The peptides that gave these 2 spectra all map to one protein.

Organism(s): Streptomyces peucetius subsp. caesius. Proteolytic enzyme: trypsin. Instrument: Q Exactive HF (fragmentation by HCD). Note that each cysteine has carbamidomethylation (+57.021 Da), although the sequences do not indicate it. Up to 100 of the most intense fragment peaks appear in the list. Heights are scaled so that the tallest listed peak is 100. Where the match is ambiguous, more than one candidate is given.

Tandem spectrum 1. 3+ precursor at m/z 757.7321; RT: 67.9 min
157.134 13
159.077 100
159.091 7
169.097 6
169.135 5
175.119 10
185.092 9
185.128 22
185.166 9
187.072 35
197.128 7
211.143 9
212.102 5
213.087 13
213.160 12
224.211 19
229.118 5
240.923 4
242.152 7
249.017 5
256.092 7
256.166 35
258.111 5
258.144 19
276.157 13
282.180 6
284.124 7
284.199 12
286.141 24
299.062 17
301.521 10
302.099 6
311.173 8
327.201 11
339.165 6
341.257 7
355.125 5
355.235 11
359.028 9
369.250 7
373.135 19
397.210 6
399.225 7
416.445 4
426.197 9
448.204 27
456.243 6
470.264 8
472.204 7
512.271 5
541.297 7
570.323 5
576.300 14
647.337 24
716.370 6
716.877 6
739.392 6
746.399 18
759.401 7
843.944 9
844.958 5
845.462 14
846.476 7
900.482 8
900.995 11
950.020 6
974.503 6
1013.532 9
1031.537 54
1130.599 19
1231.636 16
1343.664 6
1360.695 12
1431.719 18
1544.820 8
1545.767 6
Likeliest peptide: DADAVLAALAETVGEVVAKGDEK, 99%
Explained peaks: int. LA-CO = 157.134 | a2 = 159.077 | int. LA = 185.128 | int. VL-CO = 185.166 | b2 = 187.072 | int. VL = 213.160 | int. EV = 229.118 | int. LAA = 256.166 | y2-H2O = 258.144 | y2 = 276.157 | int. AVL = 284.199 | int. DAV = 286.141 | b3 = 302.099 | int. AALA = 327.201 | b4-H2O = 355.125 | int. AVLA = 355.235 | int. LAAL = 369.250 | b4 = 373.135 | int. DAVL = 399.225 | y4 = 448.204 | b5 = 472.204 | y5 = 576.300 | y6 = 647.337 | y14++ = 716.370 | y14++ isotope = 716.877 | y7 = 746.399 | y17++ = 843.944 | y8 = 845.462 | y18++ = 900.482 | y19++ = 950.020 | y9 = 974.503 | y10-H2O = 1013.532 | y10 = 1031.537 | y11 = 1130.599 | y12 = 1231.636 | y13-NH3 = 1343.664 | y13 = 1360.695 | y14 = 1431.719 | y15 = 1544.820

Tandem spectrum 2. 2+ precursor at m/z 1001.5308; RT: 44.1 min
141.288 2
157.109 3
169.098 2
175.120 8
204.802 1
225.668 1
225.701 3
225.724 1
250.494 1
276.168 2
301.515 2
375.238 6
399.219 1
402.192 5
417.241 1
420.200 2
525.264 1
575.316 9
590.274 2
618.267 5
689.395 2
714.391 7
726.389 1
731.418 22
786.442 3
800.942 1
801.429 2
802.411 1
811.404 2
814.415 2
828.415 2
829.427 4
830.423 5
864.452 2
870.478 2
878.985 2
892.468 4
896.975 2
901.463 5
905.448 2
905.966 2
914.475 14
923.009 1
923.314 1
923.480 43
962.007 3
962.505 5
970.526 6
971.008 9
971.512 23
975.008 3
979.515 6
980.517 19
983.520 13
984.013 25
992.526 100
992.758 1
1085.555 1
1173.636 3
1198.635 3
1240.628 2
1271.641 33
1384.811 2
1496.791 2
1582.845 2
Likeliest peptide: MNRSELVAALADRAEVTR, 99%
Explained peaks: y1-H2O = 157.109 | y1 = 175.120 | y2 = 276.168 | y3 = 375.238 | b3 = 402.192 | y5 = 575.316 | a5 = 590.274 | b5 = 618.267 | y6-NH3 = 714.391 | y6 = 731.418 | y15++ = 800.942 | b15++ = 814.415 | y7-NH3 = 829.427 | b7 = 830.423 | y16-NH3++ = 870.478 | y16++ = 878.985 | b8 = 901.463 | b17-NH3++ = 905.966 | b17++ = 914.475 | parent-H2O++ = 992.526 | b12 = 1271.641 | y13 = 1384.811 | y15-H2O = 1582.845

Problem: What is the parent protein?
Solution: HU family DNA-binding protein (OGH68_13450, A0ABY6I5X0).

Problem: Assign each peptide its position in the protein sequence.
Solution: MNRSELVAALADRAEVTR (1-18), DADAVLAALAETVGEVVAKGDEK (20-42).

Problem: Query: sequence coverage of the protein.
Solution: The peptides cover 41 of the 93 residues, i.e. 44%.